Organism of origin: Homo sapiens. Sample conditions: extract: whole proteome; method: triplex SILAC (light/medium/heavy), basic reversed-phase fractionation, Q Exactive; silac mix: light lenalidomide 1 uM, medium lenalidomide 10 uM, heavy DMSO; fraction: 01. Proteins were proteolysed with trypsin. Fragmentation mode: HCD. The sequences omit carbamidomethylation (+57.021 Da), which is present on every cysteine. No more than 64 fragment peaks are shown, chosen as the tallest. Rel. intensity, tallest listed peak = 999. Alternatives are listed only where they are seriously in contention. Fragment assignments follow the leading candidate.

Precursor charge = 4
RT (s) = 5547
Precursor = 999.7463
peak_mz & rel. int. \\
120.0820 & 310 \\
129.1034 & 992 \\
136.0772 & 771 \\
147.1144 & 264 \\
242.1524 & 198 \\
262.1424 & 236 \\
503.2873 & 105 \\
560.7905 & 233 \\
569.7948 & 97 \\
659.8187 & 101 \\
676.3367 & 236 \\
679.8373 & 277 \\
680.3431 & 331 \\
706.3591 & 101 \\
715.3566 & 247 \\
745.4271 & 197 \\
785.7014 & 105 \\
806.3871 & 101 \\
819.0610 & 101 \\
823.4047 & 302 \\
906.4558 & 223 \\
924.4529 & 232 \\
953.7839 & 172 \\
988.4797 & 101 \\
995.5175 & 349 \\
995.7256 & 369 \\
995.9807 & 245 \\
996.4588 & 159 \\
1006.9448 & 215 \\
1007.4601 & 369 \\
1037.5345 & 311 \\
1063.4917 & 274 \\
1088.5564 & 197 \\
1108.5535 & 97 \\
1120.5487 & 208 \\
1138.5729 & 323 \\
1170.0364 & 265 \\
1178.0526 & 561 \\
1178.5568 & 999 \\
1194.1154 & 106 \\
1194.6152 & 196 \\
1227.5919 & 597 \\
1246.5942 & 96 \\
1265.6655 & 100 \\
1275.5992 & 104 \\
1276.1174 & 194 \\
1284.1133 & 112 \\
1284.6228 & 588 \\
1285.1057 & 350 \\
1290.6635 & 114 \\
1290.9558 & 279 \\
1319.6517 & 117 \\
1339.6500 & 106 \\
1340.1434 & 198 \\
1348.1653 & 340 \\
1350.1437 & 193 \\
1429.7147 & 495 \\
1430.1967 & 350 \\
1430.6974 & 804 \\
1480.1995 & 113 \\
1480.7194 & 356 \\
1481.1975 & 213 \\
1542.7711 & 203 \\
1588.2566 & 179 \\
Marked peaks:
y1 +K: 147.1144
y2 +D: 262.1424
y4 +QL: 503.2873
y6 +NK: 745.4271
y9 +EDV: 1088.5564
y16^2+: 1006.9448
y17^2+ +L: 1063.4917
y19^2+ +TQ: 1178.0526
y19^3+: 785.7014
y20^2+ +V: 1227.5919
y21^2+ +L: 1284.1133
y22^2+ +A: 1319.6517
y23^2+ +G: 1348.1653
y25^2+ +TY: 1480.1995
b6: 676.3367
b7 +F: 823.4047
b8 +T: 924.4529
b9 +L: 1037.5345
b10 +T: 1138.5729
b10^2+: 569.7948
b12^2+ +YG: 679.8373
b13 +A: 1429.7147
b13^2+: 715.3566
b14 +L: 1542.7711
b21^2+: 1194.1154
b23^2+ +YE: 1340.1434
y1-H2O: 129.1034
y21-NH3^2+: 1275.5992
y23-NH3^2+: 1339.6500
b7-NH3: 806.3871
b8-H2O: 906.4558
b10-H2O: 1120.5487
b10-H2O^2+: 560.7905
b11-NH3: 1284.6228
b13-H2O^2+: 706.3591
int QL: 242.1524
immonium F: 120.0820
immonium Y: 136.0772
b12^2+ isotope: 680.3431
y19^2+ isotope: 1178.5568
b21^2+ isotope: 1194.6152
Interpretation: KMSSELFTLTYGALVTQLCKDYENDEDVNKQLDK, secure, 99%
Mods: only the fixed ones; Molecular formula: C173H275N43O61S2; Calculated mass: 3994.9180 Da; Mass error: +9.5 ppm; Explained intensity: 68%; Organism: Homo sapiens; Precursor neutral mass: 3994.956 Da; Order not fixed by the main ion series: K1-L6, T16-Q17, C19-D21, Y22-E23, N24-D25, E26-V28, N29-K30, Q31-L32